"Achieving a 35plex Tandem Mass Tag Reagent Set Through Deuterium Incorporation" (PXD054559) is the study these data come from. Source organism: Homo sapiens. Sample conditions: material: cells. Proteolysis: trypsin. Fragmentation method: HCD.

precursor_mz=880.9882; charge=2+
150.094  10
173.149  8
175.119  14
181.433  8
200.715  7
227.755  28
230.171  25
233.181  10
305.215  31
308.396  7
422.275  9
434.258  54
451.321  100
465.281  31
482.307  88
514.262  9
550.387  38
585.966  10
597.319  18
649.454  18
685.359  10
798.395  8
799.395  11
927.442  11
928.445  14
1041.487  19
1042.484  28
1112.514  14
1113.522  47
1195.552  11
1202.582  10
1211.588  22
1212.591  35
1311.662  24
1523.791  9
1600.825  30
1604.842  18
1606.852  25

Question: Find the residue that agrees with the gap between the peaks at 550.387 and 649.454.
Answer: The spacing comes out at 99.067. That corresponds to valine (V), residue mass 99.068.

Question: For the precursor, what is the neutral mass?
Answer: 1759.962 Da, obtained as 2 × (m/z − 1.00728).

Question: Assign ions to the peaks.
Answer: {"451.321": "y1", "550.387": "y2", "649.454": "y3", "434.258": "b1", "597.319": "b2", "798.395": "b4", "927.442": "b5", "1041.487": "b6", "1112.514": "b7", "1211.588": "b8", "305.215": "whole tag"}

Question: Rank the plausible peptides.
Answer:
- [+304.2071]-EYSNENAVVK[+304.2071] - 0.99

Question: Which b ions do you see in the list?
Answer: b1, b2, b4, b5, b6, b7 and b8.

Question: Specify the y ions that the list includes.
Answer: y1, y2 and y3.

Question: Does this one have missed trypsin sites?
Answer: No site was missed.